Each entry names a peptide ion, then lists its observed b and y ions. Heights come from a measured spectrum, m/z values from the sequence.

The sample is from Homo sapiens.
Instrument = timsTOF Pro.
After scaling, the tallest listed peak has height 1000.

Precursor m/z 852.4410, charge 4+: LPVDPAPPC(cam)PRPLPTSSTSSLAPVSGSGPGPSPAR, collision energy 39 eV
1. 343.209 Th, 603 y3
2. 425.239 Th, 580 b4
3. 527.294 Th, 290 y5
4. 583.302 Th, 534 y13++
5. 584.315 Th, 504 y6
6. 593.329 Th, 1000 b6
7. 618.820 Th, 420 y14++
8. 681.368 Th, 702 y7
9. 738.389 Th, 328 y8
10. 804.932 Th, 595 b15++
11. 825.421 Th, 336 y9
12. 848.448 Th, 939 b16++
13. 882.443 Th, 412 y10
14. 891.964 Th, 931 b17++
15. 969.475 Th, 450 y11
16. 986.004 Th, 557 b19++
17. 1029.520 Th, 634 b20++
18. 1068.543 Th, 489 y12
19. 1086.062 Th, 466 b21++
20. 1165.596 Th, 573 y13
21. 1236.633 Th, 527 y14

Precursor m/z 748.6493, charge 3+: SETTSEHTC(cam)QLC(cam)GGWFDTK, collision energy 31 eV
1. 248.160 Th, 465 y2
2. 318.130 Th, 479 b3
3. 363.187 Th, 387 y3
4. 485.708 Th, 789 y8++
5. 506.209 Th, 458 b5
6. 510.256 Th, 500 y4
7. 517.198 Th, 761 b9++
8. 542.250 Th, 1000 y9++
9. 581.227 Th, 303 b10++
10. 637.770 Th, 726 b11++
11. 696.335 Th, 732 y5
12. 717.785 Th, 570 b12++
13. 746.296 Th, 260 b13++
14. 753.357 Th, 563 y6
15. 772.311 Th, 430 b7
16. 805.348 Th, 437 y13++
17. 810.378 Th, 514 y7
18. 869.869 Th, 359 y14++
19. 873.358 Th, 514 b8
20. 913.385 Th, 958 y15++
21. 941.380 Th, 690 b16++
22. 963.909 Th, 472 y16++
23. 970.409 Th, 479 y8
24. 1014.433 Th, 507 y17++
25. 1033.389 Th, 352 b9
26. 1161.448 Th, 127 b10
27. 1274.532 Th, 465 b11
28. 1371.582 Th, 430 y11

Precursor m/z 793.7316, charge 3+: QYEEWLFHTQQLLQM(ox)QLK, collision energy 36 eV
1. 292.129 Th, 444 b2
2. 535.291 Th, 464 y4
3. 550.214 Th, 351 b4
4. 567.256 Th, 258 b8++
5. 617.780 Th, 569 b9++
6. 663.349 Th, 808 y5
7. 692.374 Th, 589 y11++
8. 736.294 Th, 576 b5
9. 765.909 Th, 682 y12++
10. 776.433 Th, 483 y6
11. 802.381 Th, 73 b12++
12. 822.451 Th, 874 y13++
13. 889.518 Th, 377 y7
14. 915.490 Th, 397 y14++
15. 980.011 Th, 483 y15++
16. 996.470 Th, 695 b15++
17. 1044.533 Th, 1000 y16++
18. 1126.064 Th, 603 y17++
19. 1145.635 Th, 265 y9

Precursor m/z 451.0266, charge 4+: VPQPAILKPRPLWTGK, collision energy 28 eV
1. 305.182 Th, 863 y3
2. 429.253 Th, 445 y7++
3. 477.780 Th, 1000 y8++
4. 491.261 Th, 301 y4
5. 493.277 Th, 692 b5
6. 541.827 Th, 616 y9++
7. 598.369 Th, 575 y10++
8. 604.345 Th, 329 y5
9. 654.911 Th, 685 y11++
10. 701.398 Th, 253 y6
11. 851.512 Th, 452 y15++
12. 954.552 Th, 349 y8
13. 1082.647 Th, 329 y9
14. 1195.731 Th, 692 y10

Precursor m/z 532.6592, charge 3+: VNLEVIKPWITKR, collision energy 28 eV
1. 214.119 Th, 349 b2
2. 303.214 Th, 514 y2
3. 327.203 Th, 280 b3
4. 352.216 Th, 526 y5++
5. 400.742 Th, 886 y6++
6. 404.262 Th, 869 y3
7. 456.245 Th, 251 b4
8. 464.790 Th, 474 y7++
9. 517.346 Th, 383 y4
10. 521.332 Th, 434 y8++
11. 570.866 Th, 343 y9++
12. 635.388 Th, 389 y10++
13. 691.930 Th, 314 y11++
14. 703.425 Th, 251 y5
15. 711.429 Th, 423 b12++
16. 748.951 Th, 600 y12++
17. 800.478 Th, 1000 y6
18. 893.545 Th, 337 b8
19. 928.573 Th, 326 y7
20. 1041.657 Th, 263 y8
21. 1140.725 Th, 332 y9
22. 1269.768 Th, 137 y10

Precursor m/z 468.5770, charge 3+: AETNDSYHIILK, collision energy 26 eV
1. 260.197 Th, 662 y2
2. 302.135 Th, 493 b3
3. 312.216 Th, 757 y5++
4. 373.281 Th, 323 y3
5. 416.178 Th, 728 b4
6. 437.263 Th, 1000 y7++
7. 486.365 Th, 404 y4
8. 494.777 Th, 772 y8++
9. 551.798 Th, 522 y9++
10. 602.322 Th, 551 y10++
11. 618.237 Th, 360 b6
12. 623.424 Th, 382 y5
13. 666.843 Th, 412 y11++
14. 786.487 Th, 824 y6
15. 873.519 Th, 74 y7
16. 988.546 Th, 302 y8
17. 1102.589 Th, 772 y9

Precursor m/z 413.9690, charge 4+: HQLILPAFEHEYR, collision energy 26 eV
1. 266.125 Th, 522 b2
2. 302.646 Th, 444 y4++
3. 338.182 Th, 361 y2
4. 379.209 Th, 613 b3
5. 440.701 Th, 722 y6++
6. 467.225 Th, 271 y3
7. 476.220 Th, 297 y7++
8. 492.293 Th, 534 b4
9. 524.746 Th, 1000 y8++
10. 604.284 Th, 301 y4
11. 605.377 Th, 86 b5
12. 733.326 Th, 353 y5
13. 880.395 Th, 334 y6
14. 951.432 Th, 237 y7

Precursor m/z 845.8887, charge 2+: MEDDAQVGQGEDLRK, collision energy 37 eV
1. 416.298 Th, 829 y3
2. 491.144 Th, 487 b4
3. 531.325 Th, 478 y4
4. 660.367 Th, 450 y5
5. 845.448 Th, 1000 y7
6. 902.469 Th, 729 y8
7. 1001.537 Th, 667 y9
8. 1200.633 Th, 459 y11
9. 1430.687 Th, 324 y13

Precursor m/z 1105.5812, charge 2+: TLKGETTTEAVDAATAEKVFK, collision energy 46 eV
1. 343.234 Th, 487 b3
2. 393.250 Th, 559 y3
3. 529.298 Th, 364 b5
4. 630.346 Th, 364 b6
5. 650.387 Th, 1000 y5
6. 721.424 Th, 461 y6
7. 731.393 Th, 234 b7
8. 822.472 Th, 266 y7
9. 832.441 Th, 312 b8
10. 893.509 Th, 312 y8
11. 961.484 Th, 435 b9
12. 964.546 Th, 312 y9
13. 1032.521 Th, 370 b10
14. 1131.589 Th, 435 b11

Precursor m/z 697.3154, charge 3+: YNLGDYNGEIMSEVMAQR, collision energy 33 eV
1. 278.114 Th, 561 b2
2. 302.665 Th, 346 y5++
3. 303.178 Th, 207 y2
4. 374.215 Th, 384 y3
5. 391.198 Th, 380 b3
6. 448.219 Th, 181 b4
7. 476.223 Th, 371 y8++
8. 505.255 Th, 583 y4
9. 563.246 Th, 460 b5
10. 604.324 Th, 354 y5
11. 733.366 Th, 692 y6
12. 820.398 Th, 1000 y7
13. 840.352 Th, 165 b7
14. 897.374 Th, 249 b8
15. 951.439 Th, 536 y8
16. 1026.416 Th, 203 b9
17. 1064.523 Th, 338 y9
18. 1139.500 Th, 186 b10
19. 1270.541 Th, 194 b11

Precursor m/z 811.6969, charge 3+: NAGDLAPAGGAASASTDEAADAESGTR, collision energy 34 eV
1. 333.188 Th, 961 y3
2. 358.136 Th, 827 b4
3. 420.220 Th, 490 y4
4. 471.220 Th, 413 b5
5. 542.257 Th, 577 b6
6. 549.263 Th, 904 y5
7. 620.300 Th, 778 y6
8. 639.310 Th, 433 b7
9. 710.347 Th, 750 b8
10. 735.327 Th, 730 y7
11. 767.368 Th, 1000 b9
12. 806.364 Th, 519 y8
13. 824.390 Th, 394 b10
14. 877.401 Th, 557 y9
15. 895.427 Th, 365 b11
16. 897.890 Th, 990 y20++
17. 946.417 Th, 740 y21++
18. 966.464 Th, 404 b12
19. 1006.444 Th, 394 y10
20. 1053.496 Th, 577 b13
21. 1121.471 Th, 202 y11
22. 1124.533 Th, 173 b14
23. 1211.565 Th, 625 b15
24. 1222.518 Th, 721 y12
25. 1312.613 Th, 346 b16

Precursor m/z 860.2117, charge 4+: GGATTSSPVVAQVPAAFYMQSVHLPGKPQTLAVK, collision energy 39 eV
1. 287.135 Th, 1000 b4
2. 317.218 Th, 220 y3
3. 388.183 Th, 433 b5
4. 475.215 Th, 520 b6
5. 531.350 Th, 512 y5
6. 562.247 Th, 512 b7
7. 659.299 Th, 543 b8
8. 756.461 Th, 567 y7
9. 758.368 Th, 213 b9
10. 857.436 Th, 386 b10
11. 928.473 Th, 165 b11
12. 941.578 Th, 488 y9
13. 949.022 Th, 528 y17++
14. 1022.556 Th, 370 y18++
15. 1038.631 Th, 433 y10
16. 1056.532 Th, 606 b12
17. 1058.075 Th, 685 y19++
18. 1142.120 Th, 614 y21++
19. 1155.600 Th, 370 b13
20. 1255.683 Th, 409 y23++

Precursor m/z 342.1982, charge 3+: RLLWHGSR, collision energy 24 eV
1. 270.192 Th, 400 b2
2. 319.172 Th, 637 y3
3. 383.277 Th, 1000 b3
4. 456.231 Th, 415 y4
5. 569.356 Th, 385 b4
6. 642.311 Th, 622 y5